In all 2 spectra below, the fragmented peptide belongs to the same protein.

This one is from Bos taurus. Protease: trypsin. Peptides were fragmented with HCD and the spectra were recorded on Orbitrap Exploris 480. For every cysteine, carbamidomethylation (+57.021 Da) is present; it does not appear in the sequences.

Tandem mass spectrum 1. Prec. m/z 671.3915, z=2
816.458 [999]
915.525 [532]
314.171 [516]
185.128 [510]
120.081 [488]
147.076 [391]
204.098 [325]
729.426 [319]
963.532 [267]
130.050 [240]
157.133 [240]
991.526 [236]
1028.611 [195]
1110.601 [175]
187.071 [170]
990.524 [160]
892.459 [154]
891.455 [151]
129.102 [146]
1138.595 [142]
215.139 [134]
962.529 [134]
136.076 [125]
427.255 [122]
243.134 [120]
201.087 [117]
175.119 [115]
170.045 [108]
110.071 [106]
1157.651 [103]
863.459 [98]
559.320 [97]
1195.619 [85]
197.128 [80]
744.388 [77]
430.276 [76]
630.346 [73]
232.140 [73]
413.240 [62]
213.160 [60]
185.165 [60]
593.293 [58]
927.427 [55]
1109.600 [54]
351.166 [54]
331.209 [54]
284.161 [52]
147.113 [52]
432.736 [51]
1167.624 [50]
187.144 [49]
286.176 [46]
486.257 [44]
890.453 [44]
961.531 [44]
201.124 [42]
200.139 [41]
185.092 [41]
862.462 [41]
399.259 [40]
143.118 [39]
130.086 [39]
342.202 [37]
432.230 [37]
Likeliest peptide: LAELVSGLEVVGR [0.99]
Annotated peaks:
816.458 [999] "y8"
915.525 [532] "y9"
314.171 [516] "b3"
185.128 [510] "b2"
120.081 [488] "unassigned"
147.076 [391] "unassigned"
204.098 [325] "unassigned"
729.426 [319] "y7"
963.532 [267] "unassigned"
130.050 [240] "unassigned"
157.133 [240] "a2"
991.526 [236] "unassigned"
1028.611 [195] "y10"
1110.601 [175] "unassigned"
187.071 [170] "unassigned"
990.524 [160] "unassigned"
892.459 [154] "unassigned"
891.455 [151] "unassigned"
129.102 [146] "unassigned"
1138.595 [142] "unassigned"
215.139 [134] "int EL-CO"
962.529 [134] "unassigned"
136.076 [125] "unassigned"
427.255 [122] "b4"
243.134 [120] "int EL"
201.087 [117] "int AE"
175.119 [115] "y1"
170.045 [108] "unassigned"
110.071 [106] "unassigned"
1157.651 [103] "y11"
863.459 [98] "unassigned"
559.320 [97] "y5"
1195.619 [85] "unassigned"
197.128 [80] "unassigned"
744.388 [77] "unassigned"
430.276 [76] "y4"
630.346 [73] "unassigned"
232.140 [73] "y2"
413.240 [62] "int AELV"
213.160 [60] "int LV"
185.165 [60] "int LV-CO"
593.293 [58] "unassigned"
927.427 [55] "unassigned"
1109.600 [54] "unassigned"
351.166 [54] "unassigned"
331.209 [54] "y3"
284.161 [52] "unassigned"
147.113 [52] "unassigned"
432.736 [51] "unassigned"
1167.624 [50] "unassigned"
187.144 [49] "unassigned"
286.176 [46] "a3"
486.257 [44] "unassigned"
890.453 [44] "unassigned"
961.531 [44] "unassigned"
201.124 [42] "unassigned"
200.139 [41] "unassigned"
185.092 [41] "unassigned"
862.462 [41] "unassigned"
399.259 [40] "a4"
143.118 [39] "unassigned"
130.086 [39] "unassigned"
342.202 [37] "int ELV"
432.230 [37] "unassigned"

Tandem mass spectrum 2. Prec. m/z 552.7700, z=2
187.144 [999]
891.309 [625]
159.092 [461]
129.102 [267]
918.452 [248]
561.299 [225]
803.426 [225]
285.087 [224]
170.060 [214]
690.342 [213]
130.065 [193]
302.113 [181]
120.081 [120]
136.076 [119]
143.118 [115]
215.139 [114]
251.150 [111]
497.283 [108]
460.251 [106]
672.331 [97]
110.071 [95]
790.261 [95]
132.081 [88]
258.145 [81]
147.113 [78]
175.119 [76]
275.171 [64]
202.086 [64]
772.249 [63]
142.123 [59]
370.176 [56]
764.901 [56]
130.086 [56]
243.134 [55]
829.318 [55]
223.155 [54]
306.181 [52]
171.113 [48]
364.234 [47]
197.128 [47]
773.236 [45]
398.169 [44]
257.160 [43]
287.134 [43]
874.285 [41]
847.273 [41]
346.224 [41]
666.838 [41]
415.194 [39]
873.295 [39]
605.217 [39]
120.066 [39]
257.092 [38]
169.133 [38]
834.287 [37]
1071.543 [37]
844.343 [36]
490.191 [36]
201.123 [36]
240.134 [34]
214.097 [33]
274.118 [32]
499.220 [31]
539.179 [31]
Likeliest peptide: WDIETGQQK [0.99]
Annotated peaks:
187.144 [999] "unassigned"
891.309 [625] "unassigned"
159.092 [461] "imm W"
129.102 [267] "y1-H2O"
918.452 [248] "y8"
561.299 [225] "y5"
803.426 [225] "y7"
285.087 [224] "unassigned"
170.060 [214] "unassigned"
690.342 [213] "y6"
130.065 [193] "unassigned"
302.113 [181] "b2"
120.081 [120] "unassigned"
136.076 [119] "unassigned"
143.118 [115] "unassigned"
215.139 [114] "unassigned"
251.150 [111] "unassigned"
497.283 [108] "unassigned"
460.251 [106] "y4"
672.331 [97] "y6-H2O"
110.071 [95] "unassigned"
790.261 [95] "unassigned"
132.081 [88] "unassigned"
258.145 [81] "y2-NH3"
147.113 [78] "y1"
175.119 [76] "unassigned"
275.171 [64] "y2"
202.086 [64] "unassigned"
772.249 [63] "unassigned"
142.123 [59] "unassigned"
370.176 [56] "unassigned"
764.901 [56] "unassigned"
130.086 [56] "y1-NH3"
243.134 [55] "unassigned"
829.318 [55] "unassigned"
223.155 [54] "unassigned"
306.181 [52] "unassigned"
171.113 [48] "unassigned"
364.234 [47] "unassigned"
197.128 [47] "unassigned"
773.236 [45] "unassigned"
398.169 [44] "unassigned"
257.160 [43] "y2-H2O"
287.134 [43] "int TGQ"
874.285 [41] "unassigned"
847.273 [41] "unassigned"
346.224 [41] "unassigned"
666.838 [41] "unassigned"
415.194 [39] "b3"
873.295 [39] "unassigned"
605.217 [39] "unassigned"
120.066 [39] "unassigned"
257.092 [38] "unassigned"
169.133 [38] "unassigned"
834.287 [37] "unassigned"
1071.543 [37] "unassigned"
844.343 [36] "unassigned"
490.191 [36] "unassigned"
201.123 [36] "unassigned"
240.134 [34] "unassigned"
214.097 [33] "unassigned"
274.118 [32] "a2"
499.220 [31] "unassigned"
539.179 [31] "unassigned"

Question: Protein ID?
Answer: G protein subunit beta 3 (GNB3, A0AAA9ST18).

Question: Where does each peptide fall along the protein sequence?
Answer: LAELVSGLEVVGR (57-69), WDIETGQQK (196-204).

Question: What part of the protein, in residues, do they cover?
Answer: The peptides cover 22 of the 367 residues, i.e. 6%.